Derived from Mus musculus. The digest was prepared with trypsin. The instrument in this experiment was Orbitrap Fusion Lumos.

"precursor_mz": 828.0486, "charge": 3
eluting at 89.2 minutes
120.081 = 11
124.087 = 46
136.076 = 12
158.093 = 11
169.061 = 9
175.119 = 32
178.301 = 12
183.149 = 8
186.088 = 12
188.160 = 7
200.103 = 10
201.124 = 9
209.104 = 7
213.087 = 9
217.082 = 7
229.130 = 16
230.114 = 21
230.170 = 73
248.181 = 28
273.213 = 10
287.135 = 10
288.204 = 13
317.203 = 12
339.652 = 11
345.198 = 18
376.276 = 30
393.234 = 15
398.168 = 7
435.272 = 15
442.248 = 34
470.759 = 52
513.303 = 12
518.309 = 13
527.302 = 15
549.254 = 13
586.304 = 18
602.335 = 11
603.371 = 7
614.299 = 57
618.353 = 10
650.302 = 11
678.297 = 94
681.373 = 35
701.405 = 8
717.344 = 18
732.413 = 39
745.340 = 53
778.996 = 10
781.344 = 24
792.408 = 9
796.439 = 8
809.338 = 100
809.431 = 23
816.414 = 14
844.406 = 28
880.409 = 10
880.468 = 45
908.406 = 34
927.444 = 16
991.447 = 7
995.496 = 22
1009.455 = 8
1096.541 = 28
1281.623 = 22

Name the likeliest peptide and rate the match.
* [+229.1629]-DM[+15.9949]GEMVTQGQTDAQYM[+15.9949]FLR 0.98

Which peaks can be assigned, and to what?
y1 175.119, y2 288.204, y3 435.272, b1 345.198, b3 549.254, b4 678.297, b5 809.338, b6 908.406, b7 1009.455, y1-17 158.093, y4-64 518.309, y5-64 681.373, y6-64 809.431, y7-64 880.468, y7-17 927.444, y8-64 995.496, y9-64 1096.541, y11-64 1281.623, b4-64 614.299, b5-64 745.340, b6-64 844.406, b7-18 991.447, a1 317.203, a4 650.302, a5 781.344, a6 880.409, TQG internal 287.135, immonium F 120.081, immonium Y 136.076, tag ion 230.170

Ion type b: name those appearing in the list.
b1, b3, b4, b5, b6 and b7.

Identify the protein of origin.
Spectrin beta chain, non-erythrocytic 1 (Sptbn1, Q62261), residues 1123 to 1141.

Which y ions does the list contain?
y1, y2 and y3.

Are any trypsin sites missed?
Missed cleavages: none.